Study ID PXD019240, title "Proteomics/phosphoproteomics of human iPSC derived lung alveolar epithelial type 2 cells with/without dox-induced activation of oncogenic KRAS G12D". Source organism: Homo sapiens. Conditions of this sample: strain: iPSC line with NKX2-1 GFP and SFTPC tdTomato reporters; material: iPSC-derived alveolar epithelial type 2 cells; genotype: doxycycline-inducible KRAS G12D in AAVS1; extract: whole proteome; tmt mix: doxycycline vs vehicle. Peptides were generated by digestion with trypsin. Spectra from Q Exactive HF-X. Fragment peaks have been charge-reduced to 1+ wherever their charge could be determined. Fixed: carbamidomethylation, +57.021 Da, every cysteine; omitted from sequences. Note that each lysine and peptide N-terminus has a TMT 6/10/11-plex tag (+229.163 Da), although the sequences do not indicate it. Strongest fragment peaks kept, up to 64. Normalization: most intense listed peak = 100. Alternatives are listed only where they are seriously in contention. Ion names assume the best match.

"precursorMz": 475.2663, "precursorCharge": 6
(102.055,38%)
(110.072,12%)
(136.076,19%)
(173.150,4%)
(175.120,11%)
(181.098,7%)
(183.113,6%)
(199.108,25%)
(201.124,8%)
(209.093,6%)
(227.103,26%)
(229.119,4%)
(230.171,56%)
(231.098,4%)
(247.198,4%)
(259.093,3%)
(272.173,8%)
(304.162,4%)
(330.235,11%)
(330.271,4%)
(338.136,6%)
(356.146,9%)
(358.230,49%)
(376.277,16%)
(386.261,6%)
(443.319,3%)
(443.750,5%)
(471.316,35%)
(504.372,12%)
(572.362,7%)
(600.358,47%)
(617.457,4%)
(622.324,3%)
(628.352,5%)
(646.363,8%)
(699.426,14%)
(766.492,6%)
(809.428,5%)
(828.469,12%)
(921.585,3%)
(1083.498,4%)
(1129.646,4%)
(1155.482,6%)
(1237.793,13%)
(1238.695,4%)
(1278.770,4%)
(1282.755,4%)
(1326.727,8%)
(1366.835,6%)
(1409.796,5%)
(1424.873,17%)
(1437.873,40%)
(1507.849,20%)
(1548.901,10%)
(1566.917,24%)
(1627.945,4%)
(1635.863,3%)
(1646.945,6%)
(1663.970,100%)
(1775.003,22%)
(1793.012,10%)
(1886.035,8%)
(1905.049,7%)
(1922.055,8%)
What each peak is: 175.120 [y1] | 272.173 [y2] | 766.492 [y4] | 1237.793 [y6] | 1366.835 [y7] | 1437.873 [y8] | 1566.917 [y9] | 1663.970 [y10] | 1793.012 [y11] | 1922.055 [y12] | 358.230 [b1] | 471.316 [b2] | 600.358 [b3] | 699.426 [b4] | 828.469 [b5] | 1548.901 [y9-H2O] | 1646.945 [y10-NH3] | 1775.003 [y11-H2O] | 330.235 [a1] | 443.319 [a2] | 572.362 [a3] | 199.108 [int EP-CO] | 201.124 [int EV-CO] | 209.093 [int EP-H2O] | 227.103 [int EP] | 229.119 [int EV] | 231.098 [int EE-CO] | 259.093 [int EE] | 338.136 [int EPE-H2O] | 356.146 [int EPE] | 102.055 [Imm-E] | 110.072 [Imm-H] | 230.171 [tag ion]
Proposed peptides:
- QLEVEPEEPEAENKHKPR, probability 99%
Modified residues: only the fixed ones; Chemical formula: C116[13C]12H207N30[15N]3O39; Calculated mass: 2845.5543 Da; Precursor error: -0.0 ppm; Backbone bonds with an ion: 15 of 17; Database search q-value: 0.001; Protein's organism: Homo sapiens; Measured neutral mass: 2845.554 Da; Residues the ladder does not order: N13-K14, H15-K16